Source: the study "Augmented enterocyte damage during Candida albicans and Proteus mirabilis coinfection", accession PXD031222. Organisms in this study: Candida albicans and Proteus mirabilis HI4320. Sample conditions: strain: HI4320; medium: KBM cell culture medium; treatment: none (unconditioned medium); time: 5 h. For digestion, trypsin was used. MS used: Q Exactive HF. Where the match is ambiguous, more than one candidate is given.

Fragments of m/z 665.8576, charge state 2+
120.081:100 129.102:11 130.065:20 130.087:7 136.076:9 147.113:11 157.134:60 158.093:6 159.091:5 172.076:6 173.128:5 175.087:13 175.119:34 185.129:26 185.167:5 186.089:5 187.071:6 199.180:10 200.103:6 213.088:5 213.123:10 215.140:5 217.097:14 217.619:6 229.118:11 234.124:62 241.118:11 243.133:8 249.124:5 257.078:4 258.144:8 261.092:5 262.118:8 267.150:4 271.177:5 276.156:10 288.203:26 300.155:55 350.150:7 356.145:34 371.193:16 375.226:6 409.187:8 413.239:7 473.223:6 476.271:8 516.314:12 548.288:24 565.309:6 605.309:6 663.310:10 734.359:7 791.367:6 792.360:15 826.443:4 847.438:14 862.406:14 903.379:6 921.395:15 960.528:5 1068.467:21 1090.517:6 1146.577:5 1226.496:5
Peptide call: AIDAILEETVEK
Reliability: high, 99%
Modifications: none
Monoisotopic mass: 1329.7028 Da
Intensity explained: 30%
Protein match: Replicative DNA helicase (dnaB, B4EYI6)
Residues: 179-190
Precursor neutral mass: 1329.701 Da
Peak annotations: y1 = 147.113, y2 = 276.156, y3 = 375.226, y4 = 476.271, y5 = 605.309, y6 = 734.359, y7 = 847.438, y8 = 960.528, b2 = 185.129, b3 = 300.155, b4 = 371.193, y1-H2O = 129.102, y1-NH3 = 130.087, y2-H2O = 258.144, a2 = 157.134, internal-IDAI = 413.239, internal-LEET = 473.223
Probable co-eluting peptide: NFFEEDMEIR (2+), giving y1 = 175.119, b2 = 262.118, y2 = 288.203, b3 = 409.187, y4 = 548.288, y5 = 663.310, y6 = 792.360, y7 = 921.395, y8 = 1068.467